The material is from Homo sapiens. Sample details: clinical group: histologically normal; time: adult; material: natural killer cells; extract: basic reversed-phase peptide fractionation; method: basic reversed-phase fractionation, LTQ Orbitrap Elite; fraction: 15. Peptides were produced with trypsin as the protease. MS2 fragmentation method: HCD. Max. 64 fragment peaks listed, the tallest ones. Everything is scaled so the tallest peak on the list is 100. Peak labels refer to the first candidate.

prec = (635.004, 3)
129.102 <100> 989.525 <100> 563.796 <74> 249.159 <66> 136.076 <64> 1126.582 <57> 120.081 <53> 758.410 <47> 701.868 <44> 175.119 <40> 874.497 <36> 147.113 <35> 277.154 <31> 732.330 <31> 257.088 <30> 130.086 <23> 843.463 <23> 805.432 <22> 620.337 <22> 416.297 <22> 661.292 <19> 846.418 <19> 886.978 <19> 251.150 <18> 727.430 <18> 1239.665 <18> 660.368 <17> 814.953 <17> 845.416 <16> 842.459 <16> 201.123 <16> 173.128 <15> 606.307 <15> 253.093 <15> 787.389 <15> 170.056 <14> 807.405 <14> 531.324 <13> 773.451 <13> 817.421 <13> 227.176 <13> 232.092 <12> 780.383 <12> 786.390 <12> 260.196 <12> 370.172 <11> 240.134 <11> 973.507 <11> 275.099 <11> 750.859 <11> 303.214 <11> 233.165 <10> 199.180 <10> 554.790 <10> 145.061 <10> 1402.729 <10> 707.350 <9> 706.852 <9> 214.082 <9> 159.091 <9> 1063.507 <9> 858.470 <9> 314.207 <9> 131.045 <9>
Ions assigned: 175.119 -> y1 | 303.214 -> y2 | 416.297 -> y3 | 531.324 -> y4 | 660.368 -> y5 | 773.451 -> y6 | 874.497 -> y7 | 989.525 -> y8 | 1126.582 -> y9 | 563.796 -> y9 2+ | 1239.665 -> y10 | 620.337 -> y10 2+ | 1402.729 -> y11 | 701.868 -> y11 2+ | 758.410 -> y12 2+ | 814.953 -> y13 2+ | 858.470 -> y14 2+ | 886.978 -> y15 2+ | 131.045 -> b1 | 275.099 -> b3 | 554.790 -> y9-H2O 2+ | 170.056 -> b2-H2O | 257.088 -> b3-H2O | 370.172 -> b4-H2O | 145.061 -> GS internal | 173.128 -> SL-CO internal | 199.180 -> LL-CO internal | 201.123 -> SL internal | 227.176 -> LL internal | 249.159 -> LY-CO internal | 251.150 -> LH internal | 253.093 -> HD internal | 277.154 -> LY internal | 314.207 -> SLL internal | 136.076 -> immonium Y
Peptide call: (+43.01)-SGSLLYLHDTLEDIKR
Posterior probability: 99%
Modifications: carbamylation on the N-terminus | Matched intensity: 62% | Protein's organism: Homo sapiens | Order not fixed by the main ion series: none